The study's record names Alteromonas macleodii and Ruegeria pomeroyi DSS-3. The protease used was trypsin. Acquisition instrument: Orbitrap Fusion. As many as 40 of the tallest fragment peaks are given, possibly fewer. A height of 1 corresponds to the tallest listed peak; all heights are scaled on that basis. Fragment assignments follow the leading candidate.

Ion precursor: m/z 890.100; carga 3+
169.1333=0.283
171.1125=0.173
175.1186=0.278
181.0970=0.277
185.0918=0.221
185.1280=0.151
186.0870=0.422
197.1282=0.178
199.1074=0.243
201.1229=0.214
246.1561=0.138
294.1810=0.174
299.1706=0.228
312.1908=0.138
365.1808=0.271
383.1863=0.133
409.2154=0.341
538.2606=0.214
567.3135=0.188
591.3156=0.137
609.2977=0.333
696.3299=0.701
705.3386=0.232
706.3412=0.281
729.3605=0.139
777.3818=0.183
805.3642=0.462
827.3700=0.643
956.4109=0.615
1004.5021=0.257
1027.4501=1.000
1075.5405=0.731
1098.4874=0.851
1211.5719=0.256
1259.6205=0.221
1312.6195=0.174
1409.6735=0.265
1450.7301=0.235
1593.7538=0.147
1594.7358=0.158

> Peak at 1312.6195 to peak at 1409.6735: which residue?
gap=97.0540; residue=proline (P); residue mass=97.0528

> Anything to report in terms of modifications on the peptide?
The answer is no.

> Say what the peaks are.
* 175.1186 = y1
* 246.1561 = y2
* 409.2154 = y3
* 538.2606 = y4
* 609.2977 = y5
* 696.3299 = y6
* 827.3700 = y7
* 956.4109 = y8
* 1027.4501 = y9
* 1098.4874 = y10
* 1211.5719 = y11
* 1312.6195 = y12
* 1409.6735 = y13
* 705.3386 = y13 2+
* 1593.7538 = y15
* 186.0870 = b2
* 299.1706 = b3
* 1004.5021 = b9
* 1075.5405 = b10
* 1259.6205 = b12
* 729.3605 = b14 2+
* 171.1125 = int(PT-CO)
* 181.0970 = int(PT-H2O)
* 185.0918 = int(PS)
* 185.1280 = int(LA)
* 199.1074 = int(PT)
* 294.1810 = int(PTL-H2O)
* 312.1908 = int(PTL)
* 567.3135 = int(PSPTLA)

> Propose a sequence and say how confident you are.
#1 ANLADKYDLAPSPTLAAEMSAEYAR	very high

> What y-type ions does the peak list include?
y1, y2, y3, y4, y5, y6, y7, y8, y9, y10, y11, y12, y13 and y15.

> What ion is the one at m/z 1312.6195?
m/z 1312.6195 is identified as y12, representing the last 12 residues (TLAAEMSAEYAR), charge 1+.

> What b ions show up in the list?
b2, b3, b9, b10, b12 and b14.